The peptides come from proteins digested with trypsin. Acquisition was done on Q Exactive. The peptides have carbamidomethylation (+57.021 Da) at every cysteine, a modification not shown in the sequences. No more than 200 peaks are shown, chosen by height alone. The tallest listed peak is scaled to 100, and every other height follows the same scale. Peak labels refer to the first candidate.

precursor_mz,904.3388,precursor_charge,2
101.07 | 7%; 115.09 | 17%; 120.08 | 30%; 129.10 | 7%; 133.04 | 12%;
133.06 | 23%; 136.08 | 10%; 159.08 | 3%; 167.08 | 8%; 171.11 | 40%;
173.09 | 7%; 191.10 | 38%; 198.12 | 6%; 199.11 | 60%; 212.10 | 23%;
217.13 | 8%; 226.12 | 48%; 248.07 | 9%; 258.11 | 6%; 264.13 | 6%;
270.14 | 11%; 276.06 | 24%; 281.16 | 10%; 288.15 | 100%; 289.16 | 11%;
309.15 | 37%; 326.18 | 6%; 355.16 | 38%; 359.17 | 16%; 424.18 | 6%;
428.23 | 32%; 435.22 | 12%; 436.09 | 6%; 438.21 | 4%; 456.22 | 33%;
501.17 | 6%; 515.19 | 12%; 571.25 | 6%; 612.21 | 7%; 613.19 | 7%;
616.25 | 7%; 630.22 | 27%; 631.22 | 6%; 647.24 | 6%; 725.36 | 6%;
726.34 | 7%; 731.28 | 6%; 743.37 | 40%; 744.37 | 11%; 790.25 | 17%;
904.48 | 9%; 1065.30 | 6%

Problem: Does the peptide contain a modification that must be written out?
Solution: None.

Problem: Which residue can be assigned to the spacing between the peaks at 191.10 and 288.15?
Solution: Gap 97.05: proline (P), residue mass 97.05.

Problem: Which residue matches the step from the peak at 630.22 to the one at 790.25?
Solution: The residue matching the gap of 160.03 is cysteine (C) with carbamidomethylation, residue mass 160.03.

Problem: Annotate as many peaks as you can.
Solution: y2 = 191.10; y3 = 288.15; y4 = 435.22; y7 = 743.37; b2 = 276.06; b4 = 501.17; b5 = 630.22; b6 = 790.25; b8 = 1065.30; y2-H2O = 173.09; y3-H2O = 270.14; y7-H2O = 725.36; y7-NH3 = 726.34; b5-H2O = 612.21; b5-NH3 = 613.19; a2 = 248.07; int PT-CO = 171.11; int PQ-CO = 198.12; int PT = 199.11; int PN = 212.10; int PQ = 226.12; int QE = 258.11; int PPN = 309.15; int PQE = 355.16; int PNF = 359.17; int CDC = 436.09; int PPNF = 456.22; int CPQE = 515.19; immonium Q = 101.07; immonium F = 120.08; immonium C(cam) = 133.04; y3 isotope = 289.16; b5 isotope = 631.22; y7 isotope = 744.37

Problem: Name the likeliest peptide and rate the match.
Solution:
1) DCPQECDCPPNFPTA (confidence 0.99)

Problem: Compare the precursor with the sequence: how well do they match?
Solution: The deviation from the calculated m/z of 904.3397 is -0.9 ppm.

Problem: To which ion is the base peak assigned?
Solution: m/z 288.15, ion y3, the last 3 residues (PTA), charge 1+.